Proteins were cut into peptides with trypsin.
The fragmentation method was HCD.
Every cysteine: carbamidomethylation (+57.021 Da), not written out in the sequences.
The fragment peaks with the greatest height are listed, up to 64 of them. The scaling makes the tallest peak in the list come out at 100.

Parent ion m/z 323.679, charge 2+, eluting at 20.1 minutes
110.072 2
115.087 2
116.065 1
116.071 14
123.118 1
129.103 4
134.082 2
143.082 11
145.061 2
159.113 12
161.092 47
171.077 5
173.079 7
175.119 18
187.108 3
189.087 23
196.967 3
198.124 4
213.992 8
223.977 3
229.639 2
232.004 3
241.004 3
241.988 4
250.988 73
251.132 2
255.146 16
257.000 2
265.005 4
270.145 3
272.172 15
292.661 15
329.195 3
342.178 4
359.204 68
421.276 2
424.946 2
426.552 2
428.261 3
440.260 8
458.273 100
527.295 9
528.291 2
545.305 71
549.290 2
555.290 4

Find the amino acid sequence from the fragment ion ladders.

The precursor ion (m/z 323.679, charge 2+) has a neutral mass of 645.343 Da.

Series: y; read from: C-terminus; start: water plus a proton (19.018):
y1 175.119: +156.101 = R
y2 272.172: +97.053 = P
y3 359.204: +87.032 = S
y4 458.273: +99.069 = V
y5 545.305: +87.032 = S
Subtracting the last y ion from MH+: 101.05 = T

The matching sequence is TSVSPR, which has a calculated mass of 645.345 Da.

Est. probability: 0.99
Fragment assignments: 159.113 internal SV-CO, 161.092 a2, 171.077 b2-H2O, 175.119 y1, 187.108 internal SV, 189.087 b2, 229.639 y4^2, 255.146 y2-NH3, 270.145 b3-H2O, 272.172 y2, 342.178 y3-NH3, 359.204 y3, 440.260 y4-H2O, 458.273 y4, 527.295 y5-H2O, 545.305 y5